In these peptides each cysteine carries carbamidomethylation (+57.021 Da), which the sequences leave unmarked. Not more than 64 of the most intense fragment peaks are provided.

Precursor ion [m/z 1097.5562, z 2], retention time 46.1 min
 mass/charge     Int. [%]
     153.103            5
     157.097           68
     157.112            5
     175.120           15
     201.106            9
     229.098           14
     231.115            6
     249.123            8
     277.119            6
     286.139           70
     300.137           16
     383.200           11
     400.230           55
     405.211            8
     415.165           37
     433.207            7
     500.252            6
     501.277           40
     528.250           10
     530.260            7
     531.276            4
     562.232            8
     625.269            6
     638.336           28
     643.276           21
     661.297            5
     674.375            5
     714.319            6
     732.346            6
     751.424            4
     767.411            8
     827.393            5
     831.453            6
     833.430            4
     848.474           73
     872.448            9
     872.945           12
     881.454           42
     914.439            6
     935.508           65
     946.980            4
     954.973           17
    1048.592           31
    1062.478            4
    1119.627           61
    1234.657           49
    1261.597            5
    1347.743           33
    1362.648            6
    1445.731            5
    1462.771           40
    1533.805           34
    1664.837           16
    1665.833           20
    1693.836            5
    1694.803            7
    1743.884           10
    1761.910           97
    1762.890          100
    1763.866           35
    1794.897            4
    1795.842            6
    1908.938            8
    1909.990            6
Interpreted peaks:
- 1761.91: y16
- 848.47: y7
- 286.14: b3
- 157.10: b2
- 935.51: y8
- 1119.63: y10
- 400.23: y3
- 1234.66: y11
- 881.45: y16 2+
- 1462.77: y13
- 501.28: y4
- 415.17: internal PMAD
- 1533.81: y14
- 1347.74: y12
- 1048.59: y9
- 638.34: y5
- 643.28: internal PMADLD
- 1665.83: a16
- 954.97: y17 2+
- 300.14: internal PMA
- 1664.84: y15
- 175.12: y1
- 872.95: y16-NH3 2+
- 383.20: y3-NH3
- 1743.88: y16-H2O
- 528.25: internal PMADL
- 872.45: y16-H2O 2+
- 767.41: y14 2+
- 1908.94: y17
- 405.21: a4
- 249.12: internal EF-CO
- 433.21: b4
- 530.26: b5
- 714.32: b7-H2O
- 732.35: b7
- 831.45: y7-NH3
- 277.12: internal EF
- 1693.84: b16
- 661.30: b6
- 1445.73: y13-NH3
- 674.38: y12 2+
- 1794.90: b17
- 751.42: y6
Putative peptide: GVEFPMADLDALSPIHTPQR, probability 0.99
Modified residues: none
Chemical formula: C97H152N26O30S
Monoisotopic mass: 2193.0888 Da
Precursor mass error: +4.1 ppm
Bonds covered: 17 of 19
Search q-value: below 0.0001
From protein: TOM1-like protein 2 (TOM1L2, Q6ZVM7)
Protein's organism: Homo sapiens
Precursor neutral mass: 2193.098 Da
Residues whose order the peaks leave open: G1-V2, P18-Q19

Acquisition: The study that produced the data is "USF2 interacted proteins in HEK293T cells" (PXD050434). The specimen is from Homo sapiens. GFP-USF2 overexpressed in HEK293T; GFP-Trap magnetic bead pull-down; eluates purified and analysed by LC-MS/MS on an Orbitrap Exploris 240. Experimental condition: strain: HEK293T; material: cells; genotype: overexpression of GFP-USF2; treatment: GFP-Trap pull-down (bait GFP-USF2); extract: GFP-Trap eluate. Proteolytic enzyme: trypsin. The instrument in this experiment was Orbitrap Exploris 240; ions were fragmented by HCD.